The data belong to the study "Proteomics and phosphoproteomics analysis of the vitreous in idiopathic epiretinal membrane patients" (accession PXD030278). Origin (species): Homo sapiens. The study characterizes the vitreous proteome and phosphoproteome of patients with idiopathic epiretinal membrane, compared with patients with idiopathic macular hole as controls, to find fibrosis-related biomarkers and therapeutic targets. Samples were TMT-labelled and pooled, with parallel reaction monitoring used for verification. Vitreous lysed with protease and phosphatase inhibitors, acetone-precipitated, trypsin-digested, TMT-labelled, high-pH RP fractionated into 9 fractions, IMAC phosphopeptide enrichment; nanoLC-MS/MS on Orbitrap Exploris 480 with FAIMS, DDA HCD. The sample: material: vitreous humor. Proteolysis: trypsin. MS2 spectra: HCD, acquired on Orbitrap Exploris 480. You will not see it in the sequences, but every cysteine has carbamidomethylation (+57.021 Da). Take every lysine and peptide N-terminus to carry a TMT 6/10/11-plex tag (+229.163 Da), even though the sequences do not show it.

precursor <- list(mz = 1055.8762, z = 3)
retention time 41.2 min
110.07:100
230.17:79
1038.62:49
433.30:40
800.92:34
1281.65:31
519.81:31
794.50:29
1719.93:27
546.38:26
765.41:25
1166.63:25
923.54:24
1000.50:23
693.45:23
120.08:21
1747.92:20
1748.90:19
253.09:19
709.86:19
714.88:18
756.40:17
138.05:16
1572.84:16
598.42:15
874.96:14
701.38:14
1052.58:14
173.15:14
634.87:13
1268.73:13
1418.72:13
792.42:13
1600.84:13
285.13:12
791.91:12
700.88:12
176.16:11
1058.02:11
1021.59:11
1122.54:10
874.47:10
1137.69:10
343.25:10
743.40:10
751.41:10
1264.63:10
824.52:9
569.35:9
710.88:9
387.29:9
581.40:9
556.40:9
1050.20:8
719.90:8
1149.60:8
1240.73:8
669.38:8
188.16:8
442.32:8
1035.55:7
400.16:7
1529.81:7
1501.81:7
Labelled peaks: none made
Potential peptides: none found